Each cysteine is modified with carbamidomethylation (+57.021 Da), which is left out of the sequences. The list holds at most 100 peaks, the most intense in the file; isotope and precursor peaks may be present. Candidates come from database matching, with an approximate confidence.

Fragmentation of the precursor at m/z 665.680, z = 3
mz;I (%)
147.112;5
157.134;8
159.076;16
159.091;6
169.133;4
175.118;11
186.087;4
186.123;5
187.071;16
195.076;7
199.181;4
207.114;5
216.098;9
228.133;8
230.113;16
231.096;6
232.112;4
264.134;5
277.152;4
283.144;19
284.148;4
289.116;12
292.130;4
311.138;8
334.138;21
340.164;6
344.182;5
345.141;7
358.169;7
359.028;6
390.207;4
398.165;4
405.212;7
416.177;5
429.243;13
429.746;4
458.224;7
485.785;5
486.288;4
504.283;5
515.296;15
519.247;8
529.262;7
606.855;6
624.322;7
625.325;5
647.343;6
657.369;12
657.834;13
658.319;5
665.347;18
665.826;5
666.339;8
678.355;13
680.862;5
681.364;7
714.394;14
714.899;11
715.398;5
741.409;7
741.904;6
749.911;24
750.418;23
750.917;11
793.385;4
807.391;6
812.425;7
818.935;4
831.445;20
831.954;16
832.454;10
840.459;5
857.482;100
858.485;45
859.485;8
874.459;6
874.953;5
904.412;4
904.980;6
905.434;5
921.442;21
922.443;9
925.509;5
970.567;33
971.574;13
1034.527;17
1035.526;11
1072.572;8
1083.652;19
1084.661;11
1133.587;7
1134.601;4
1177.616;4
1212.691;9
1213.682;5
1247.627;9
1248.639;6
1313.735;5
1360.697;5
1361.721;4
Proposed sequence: DAFYANTEIIPLKESAGR
Probability correct: 99%
Close rivals: none
Modifications: none; Calculated monoisotopic mass: 1994.0109 Da; Intensity explained: 59%; Protein match: Arginine decarboxylase (BATR1942_05090, A0ABM5LW50); Species: Bacillus atrophaeus; Order not shown by the fragments: D1-A2, P11-L12, S15-G17
What each peak is: 159.076 (a2) | 175.118 (y1) | 186.087 (internal-AN) | 187.071 (b2) | 216.098 (internal-NT) | 231.096 (internal-TE) | 283.144 (internal-FY-CO) | 284.148 (internal-FY-CO+i) | 311.138 (internal-FY) | 334.138 (b3) | 344.182 (internal-TEI) | 345.141 (internal-NTE) | 390.207 (y4) | 416.177 (internal-ANTE) | 429.243 (y8(2+)) | 429.746 (y8(2+)+i) | 458.224 (internal-NTEI) | 485.785 (y9(2+)) | 486.288 (y9(2+)+i) | 519.247 (y5) | 606.855 (y11(2+)) | 647.343 (y6) | 657.369 (y12(2+)) | 714.394 (y13(2+)) | 714.899 (y13(2+)+i) | 715.398 (y13(2+)+2i) | 749.911 (y14(2+)) | 750.418 (y14(2+)+i) | 750.917 (y14(2+)+2i) | 831.445 (y15(2+)) | 831.954 (y15(2+)+i) | 832.454 (y15(2+)+2i) | 840.459 (y8-NH3) | 857.482 (y8) | 858.485 (y8+i) | 859.485 (y8+2i) | 904.980 (y16(2+)) | 970.567 (y9) | 971.574 (y9+i) | 1083.652 (y10) | 1084.661 (y10+i) | 1212.691 (y11) | 1313.735 (y12)

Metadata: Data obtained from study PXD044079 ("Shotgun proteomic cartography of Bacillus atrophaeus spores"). The sample under study is from Bacillus atrophaeus ATCC 9372. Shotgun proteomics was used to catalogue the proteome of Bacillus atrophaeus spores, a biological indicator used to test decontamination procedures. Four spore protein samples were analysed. The sample: strain: ATCC 9372; material: spores; extract: SDS-PAGE single band, trypsin digest. Proteolysis was carried out with trypsin. The spectra were recorded on Q Exactive HF.